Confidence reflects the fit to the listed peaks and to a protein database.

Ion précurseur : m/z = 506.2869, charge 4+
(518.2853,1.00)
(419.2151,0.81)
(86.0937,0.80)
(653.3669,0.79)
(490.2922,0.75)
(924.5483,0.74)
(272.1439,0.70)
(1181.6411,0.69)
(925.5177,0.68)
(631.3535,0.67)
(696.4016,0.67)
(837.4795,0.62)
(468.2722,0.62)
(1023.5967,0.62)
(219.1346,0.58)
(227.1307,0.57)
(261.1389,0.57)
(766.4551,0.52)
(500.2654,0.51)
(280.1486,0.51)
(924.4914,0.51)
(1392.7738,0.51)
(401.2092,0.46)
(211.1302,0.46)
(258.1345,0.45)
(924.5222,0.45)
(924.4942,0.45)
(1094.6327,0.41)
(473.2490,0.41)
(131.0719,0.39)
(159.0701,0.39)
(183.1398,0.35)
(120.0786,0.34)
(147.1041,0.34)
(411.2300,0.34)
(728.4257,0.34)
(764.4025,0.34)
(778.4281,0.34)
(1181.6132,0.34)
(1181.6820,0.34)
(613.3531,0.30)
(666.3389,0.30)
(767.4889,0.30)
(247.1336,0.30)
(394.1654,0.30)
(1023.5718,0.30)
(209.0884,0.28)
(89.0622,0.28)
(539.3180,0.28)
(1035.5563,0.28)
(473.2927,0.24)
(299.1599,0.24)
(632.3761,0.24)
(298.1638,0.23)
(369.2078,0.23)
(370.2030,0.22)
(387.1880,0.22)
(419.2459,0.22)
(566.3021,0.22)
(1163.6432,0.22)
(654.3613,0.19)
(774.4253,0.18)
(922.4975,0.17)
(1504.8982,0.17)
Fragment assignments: {"653.37": "y6", "766.46": "y7 +L", "837.48": "y8 +A", "419.25": "y8^2", "924.52": "y9 +S", "1023.60": "y10 +V", "1094.63": "y11 +A", "1181.68": "y12 +S", "696.40": "y14^2 +PL", "1504.90": "y15 +L", "728.43": "b7", "1163.64": "y12-H2O", "86.09": "imm(L/I)", "120.08": "imm(F)"}
Proposed sequence: SALFVLPLSAVSALNAHALK
Probability: 0.99
Competing matches: none close
PTMs: none; Formula: C94H156N24O25; Calculated mass: 2021.1673 Da; Cleavages seen: 10 of 19; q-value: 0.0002; Organism: Helicobacter pylori; Measured neutral mass: 2021.118 Da

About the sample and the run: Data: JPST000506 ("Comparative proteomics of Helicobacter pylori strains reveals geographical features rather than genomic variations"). The sample: organism: Helicobacter pylori. Digested with trypsin.